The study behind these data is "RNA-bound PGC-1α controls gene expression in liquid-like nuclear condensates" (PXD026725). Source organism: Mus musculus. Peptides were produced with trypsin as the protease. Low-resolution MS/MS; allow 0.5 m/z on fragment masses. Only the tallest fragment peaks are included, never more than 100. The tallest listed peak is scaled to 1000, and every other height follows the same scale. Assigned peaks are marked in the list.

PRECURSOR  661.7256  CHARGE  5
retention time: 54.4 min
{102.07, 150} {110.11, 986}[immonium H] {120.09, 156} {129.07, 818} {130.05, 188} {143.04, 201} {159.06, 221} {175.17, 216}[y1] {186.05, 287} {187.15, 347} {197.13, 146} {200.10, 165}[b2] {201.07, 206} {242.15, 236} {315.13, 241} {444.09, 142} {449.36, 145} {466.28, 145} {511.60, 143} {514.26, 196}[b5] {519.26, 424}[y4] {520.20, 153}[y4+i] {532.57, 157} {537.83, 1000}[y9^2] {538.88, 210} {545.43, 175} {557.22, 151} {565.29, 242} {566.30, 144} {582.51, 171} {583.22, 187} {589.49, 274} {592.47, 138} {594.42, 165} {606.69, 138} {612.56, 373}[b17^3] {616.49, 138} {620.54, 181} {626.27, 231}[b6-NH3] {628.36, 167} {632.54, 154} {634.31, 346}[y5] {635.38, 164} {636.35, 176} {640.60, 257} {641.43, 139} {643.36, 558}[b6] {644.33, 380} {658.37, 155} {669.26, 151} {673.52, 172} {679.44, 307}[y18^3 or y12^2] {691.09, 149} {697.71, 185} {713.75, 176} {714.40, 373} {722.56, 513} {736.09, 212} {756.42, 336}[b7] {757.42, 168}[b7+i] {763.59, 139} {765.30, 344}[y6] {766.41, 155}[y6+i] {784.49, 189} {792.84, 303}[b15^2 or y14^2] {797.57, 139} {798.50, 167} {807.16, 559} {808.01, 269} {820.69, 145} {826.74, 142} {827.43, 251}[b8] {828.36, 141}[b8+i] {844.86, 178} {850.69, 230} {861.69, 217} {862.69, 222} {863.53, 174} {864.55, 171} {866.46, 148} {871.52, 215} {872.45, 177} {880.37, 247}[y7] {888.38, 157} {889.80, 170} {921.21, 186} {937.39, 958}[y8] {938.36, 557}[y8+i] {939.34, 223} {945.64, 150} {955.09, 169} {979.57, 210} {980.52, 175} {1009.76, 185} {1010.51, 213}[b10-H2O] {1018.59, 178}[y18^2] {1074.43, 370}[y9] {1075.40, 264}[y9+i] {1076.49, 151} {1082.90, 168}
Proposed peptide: KANAEELASNLKQEGHNLGLLHGDMDQSER
Estimated probability: 0.99
Mods: none | Molecular formula: C136H222N44O50S | Mass error: +0.4 ppm | Bonds covered: 14 of 29 | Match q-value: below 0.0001 | Protein match: ATP-dependent RNA helicase DDX42 (Ddx42, Q810A7) | Order not fixed by the main ion series: K1-A2, N3-E5, S9-K12, Q13-N17, L18-L21, Q27-E29